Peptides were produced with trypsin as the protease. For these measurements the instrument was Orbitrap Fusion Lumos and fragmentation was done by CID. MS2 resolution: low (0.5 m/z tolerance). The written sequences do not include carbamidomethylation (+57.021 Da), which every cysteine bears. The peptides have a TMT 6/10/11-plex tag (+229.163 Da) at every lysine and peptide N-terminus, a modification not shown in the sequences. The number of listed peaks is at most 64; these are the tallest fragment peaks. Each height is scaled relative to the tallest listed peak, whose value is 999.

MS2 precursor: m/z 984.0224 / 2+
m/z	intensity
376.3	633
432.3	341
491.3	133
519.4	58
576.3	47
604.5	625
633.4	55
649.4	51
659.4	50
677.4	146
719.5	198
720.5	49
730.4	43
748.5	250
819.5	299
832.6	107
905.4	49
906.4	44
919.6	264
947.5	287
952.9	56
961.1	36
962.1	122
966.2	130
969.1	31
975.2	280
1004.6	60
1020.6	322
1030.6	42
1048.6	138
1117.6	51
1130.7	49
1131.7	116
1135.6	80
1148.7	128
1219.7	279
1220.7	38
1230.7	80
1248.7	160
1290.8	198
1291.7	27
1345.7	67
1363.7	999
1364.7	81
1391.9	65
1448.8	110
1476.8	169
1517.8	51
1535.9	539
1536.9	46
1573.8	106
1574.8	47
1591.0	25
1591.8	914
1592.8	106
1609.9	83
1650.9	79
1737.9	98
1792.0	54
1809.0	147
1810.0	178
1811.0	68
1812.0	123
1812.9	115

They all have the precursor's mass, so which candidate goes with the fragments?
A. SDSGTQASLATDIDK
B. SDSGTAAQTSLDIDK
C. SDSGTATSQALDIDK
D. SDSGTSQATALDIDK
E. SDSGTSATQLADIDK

Option B. Matching the b and y ions to the spectrum gives 18 for A, 27 for B, 21 for C, 20 for D and 17 for E.

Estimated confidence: very strong
Annotation: {"y(1) +K": 376.3, "y(3) +ID": 604.5, "y(4) +D": 719.5, "y(5) +L": 832.6, "y(6) +S": 919.6, "y(7) +T": 1020.6, "y(8) +Q": 1148.7, "y(9) +A": 1219.7, "y(10) +A": 1290.8, "y(11) +T": 1391.9, "y(12) +G": 1448.8, "y(13) +S": 1535.9, "y(14) +D": 1650.9, "b(2) +SD": 432.3, "b(3) +S": 519.4, "b(4) +G": 576.3, "b(5) +T": 677.4, "b(6) +A": 748.5, "b(7) +A": 819.5, "b(8) +Q": 947.5, "b(9) +T": 1048.6, "b(10) +S": 1135.6, "b(11) +L": 1248.7, "b(12) +D": 1363.7, "b(13) +I": 1476.8, "b(14) +D": 1591.8, "y(8)-H2O": 1130.7, "y(8)-NH3": 1131.7, "y(13)-H2O": 1517.8, "b(5)-H2O": 659.4, "b(6)-H2O": 730.4, "b(9)-H2O": 1030.6, "b(10)-H2O": 1117.6, "b(11)-H2O": 1230.7, "b(12)-H2O": 1345.7, "b(14)-H2O": 1573.8, "a(5)": 649.4, "y(2) or a(3)": 491.3, "precursor-H2O^2+": 975.2, "y(10) isotope": 1291.7, "b(12) isotope": 1364.7, "y(13) isotope": 1536.9, "b(14) isotope": 1592.8}